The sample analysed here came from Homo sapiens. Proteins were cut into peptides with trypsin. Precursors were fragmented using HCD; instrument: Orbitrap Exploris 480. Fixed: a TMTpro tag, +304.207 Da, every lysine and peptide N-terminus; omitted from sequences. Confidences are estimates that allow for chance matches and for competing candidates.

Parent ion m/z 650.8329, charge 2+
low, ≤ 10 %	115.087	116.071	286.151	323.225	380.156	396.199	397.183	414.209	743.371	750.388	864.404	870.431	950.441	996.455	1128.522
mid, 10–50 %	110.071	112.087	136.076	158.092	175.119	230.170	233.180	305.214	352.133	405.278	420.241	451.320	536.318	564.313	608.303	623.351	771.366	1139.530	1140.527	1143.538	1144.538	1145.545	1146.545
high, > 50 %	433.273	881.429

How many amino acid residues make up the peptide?
A total of 8 residues.

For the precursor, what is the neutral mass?
1299.651 Da, from (m/z − 1.00728) × 2.

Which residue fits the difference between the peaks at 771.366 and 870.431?
Delta = 99.065; match: valine (V) (residue mass 99.068).

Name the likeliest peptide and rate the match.
N[Deamidated]MGYVQQR
Estimated probability: 0.99

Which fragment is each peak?
881.429 (y(7)) | 175.119 (y(1)) | 420.241 (b(1)) | 136.076 (immonium Y) | 305.214 (tag ion) | 771.366 (b(4)) | 158.092 (y(1)-NH3) | 112.087 (immonium R-NH3) | 608.303 (b(3)) | 352.133 (MGY internal) | 286.151 (y(2)-NH3) | 750.388 (y(6)) | 743.371 (a(4)) | 870.431 (b(5)) | 414.209 (y(3)-NH3) | 864.404 (y(7)-NH3)